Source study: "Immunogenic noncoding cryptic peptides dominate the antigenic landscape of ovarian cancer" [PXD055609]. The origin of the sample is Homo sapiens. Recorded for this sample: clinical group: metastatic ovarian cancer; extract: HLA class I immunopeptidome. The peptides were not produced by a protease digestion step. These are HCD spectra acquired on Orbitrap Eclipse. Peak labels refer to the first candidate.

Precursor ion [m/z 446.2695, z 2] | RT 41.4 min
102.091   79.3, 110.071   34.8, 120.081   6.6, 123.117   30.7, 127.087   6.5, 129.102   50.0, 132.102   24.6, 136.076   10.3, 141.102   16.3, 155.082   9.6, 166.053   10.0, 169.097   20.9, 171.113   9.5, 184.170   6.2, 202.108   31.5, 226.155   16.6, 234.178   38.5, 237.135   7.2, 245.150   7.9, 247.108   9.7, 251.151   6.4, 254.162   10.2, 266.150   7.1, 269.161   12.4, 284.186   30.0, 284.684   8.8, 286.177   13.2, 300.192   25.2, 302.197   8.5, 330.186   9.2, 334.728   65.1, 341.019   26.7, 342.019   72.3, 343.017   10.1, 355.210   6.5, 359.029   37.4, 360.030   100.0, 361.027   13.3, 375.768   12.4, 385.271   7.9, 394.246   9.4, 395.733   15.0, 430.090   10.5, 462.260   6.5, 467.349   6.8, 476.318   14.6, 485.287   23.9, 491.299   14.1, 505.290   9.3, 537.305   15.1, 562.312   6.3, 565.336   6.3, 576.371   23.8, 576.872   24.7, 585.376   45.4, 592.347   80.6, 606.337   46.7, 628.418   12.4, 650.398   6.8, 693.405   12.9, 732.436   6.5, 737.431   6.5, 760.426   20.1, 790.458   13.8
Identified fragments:
  132.102 y_1
  300.192 y_3
  565.336 y_6
  226.155 b_2
  592.347 b_6
Candidate: KPTPPAPAL
ID confidence: probable
Modified residues: none
Monoisotopic mass: 890.5226 Da
Precursor mass error: +2.1 ppm
Cleavages seen: 4 of 8
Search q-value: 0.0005
Protein: Histone-lysine N-methyltransferase SETD1A (SETD1A, O15047)
Protein's organism: Homo sapiens
Precursor neutral mass: 890.524 Da